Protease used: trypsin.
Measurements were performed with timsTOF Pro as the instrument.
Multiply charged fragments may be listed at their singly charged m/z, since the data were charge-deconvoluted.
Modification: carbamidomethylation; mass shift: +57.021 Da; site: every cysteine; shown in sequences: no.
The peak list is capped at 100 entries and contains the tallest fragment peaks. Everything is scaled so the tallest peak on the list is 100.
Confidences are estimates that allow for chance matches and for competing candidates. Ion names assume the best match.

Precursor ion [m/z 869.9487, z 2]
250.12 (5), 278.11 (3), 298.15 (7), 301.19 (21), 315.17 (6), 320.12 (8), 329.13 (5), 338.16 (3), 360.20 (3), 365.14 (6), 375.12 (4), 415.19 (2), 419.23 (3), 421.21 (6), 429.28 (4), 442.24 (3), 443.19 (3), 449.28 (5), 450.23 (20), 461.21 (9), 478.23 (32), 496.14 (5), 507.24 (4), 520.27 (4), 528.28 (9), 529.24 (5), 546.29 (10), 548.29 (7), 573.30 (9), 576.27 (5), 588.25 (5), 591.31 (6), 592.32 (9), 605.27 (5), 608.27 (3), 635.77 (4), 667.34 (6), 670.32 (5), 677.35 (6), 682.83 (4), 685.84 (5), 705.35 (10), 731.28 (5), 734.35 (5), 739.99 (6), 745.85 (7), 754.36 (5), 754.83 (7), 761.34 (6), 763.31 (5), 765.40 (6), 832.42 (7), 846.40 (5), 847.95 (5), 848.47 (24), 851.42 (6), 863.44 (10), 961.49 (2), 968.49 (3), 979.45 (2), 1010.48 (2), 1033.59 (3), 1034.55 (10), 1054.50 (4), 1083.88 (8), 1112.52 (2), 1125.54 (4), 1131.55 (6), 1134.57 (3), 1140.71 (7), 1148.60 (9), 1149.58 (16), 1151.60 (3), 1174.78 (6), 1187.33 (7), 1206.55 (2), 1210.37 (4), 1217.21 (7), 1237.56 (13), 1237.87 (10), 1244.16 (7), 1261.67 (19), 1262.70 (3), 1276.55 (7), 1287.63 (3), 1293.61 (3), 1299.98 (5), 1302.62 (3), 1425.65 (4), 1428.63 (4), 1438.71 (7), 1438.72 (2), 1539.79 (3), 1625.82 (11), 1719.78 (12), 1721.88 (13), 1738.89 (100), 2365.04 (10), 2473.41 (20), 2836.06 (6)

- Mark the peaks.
  precursor 1738.89
b4 478.23
y7 848.47
y3 301.19
a4 450.23
y10 1261.67
y13 1625.82
b6 705.35
y8 1034.55
y9 1148.60
b4-NH3 461.21
b5-H2O 573.30
b11 1438.71
YQQK internal 548.29
b5 591.31
y9-NH3 1131.55
b3 315.17
y4 429.28
b8 1054.50
b10-NH3 1293.61

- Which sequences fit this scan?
  ISNYLNWYQQKPGK
Estimated probability: 99%

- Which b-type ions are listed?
  b3, b4, b5, b6, b8 and b11.

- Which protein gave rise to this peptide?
  Immunoglobulin kappa variable 1-33 (IGKV1-33, P01594), residues 51 to 64.

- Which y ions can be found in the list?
  y3, y4, y7, y8, y9, y10 and y13.

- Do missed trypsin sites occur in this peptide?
  Zero.